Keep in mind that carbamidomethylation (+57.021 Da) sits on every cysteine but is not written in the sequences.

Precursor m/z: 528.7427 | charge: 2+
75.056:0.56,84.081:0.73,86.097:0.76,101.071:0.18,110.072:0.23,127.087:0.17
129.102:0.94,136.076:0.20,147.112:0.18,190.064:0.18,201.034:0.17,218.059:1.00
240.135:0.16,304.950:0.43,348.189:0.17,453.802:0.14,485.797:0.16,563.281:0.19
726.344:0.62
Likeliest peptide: GCIYSQSNK (very strong)
PTMs: only the fixed ones | Elemental formula: C43H69N13O16S | Precursor mass error: +0.2 ppm | Share of listed intensity explained: 72% | Backbone bonds with an ion: 5 of 8 | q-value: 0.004 | Taxon: Dreissena polymorpha | Order not shown by the fragments: G1-C2, S5-Q6, S7-N8
Annotated peaks: 84.081 -> imm. K-NH3, 86.097 -> imm. L/I, 101.071 -> imm. Q, 129.102 -> y1-H2O, 136.076 -> imm. Y, 147.112 -> y1, 190.064 -> a2, 218.059 -> b2, 348.189 -> y3, 563.281 -> y5, 726.344 -> y6

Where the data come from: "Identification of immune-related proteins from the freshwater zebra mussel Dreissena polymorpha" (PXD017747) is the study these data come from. Species: Dreissena polymorpha. The sample was digested using trypsin. Data acquired on Q Exactive HF.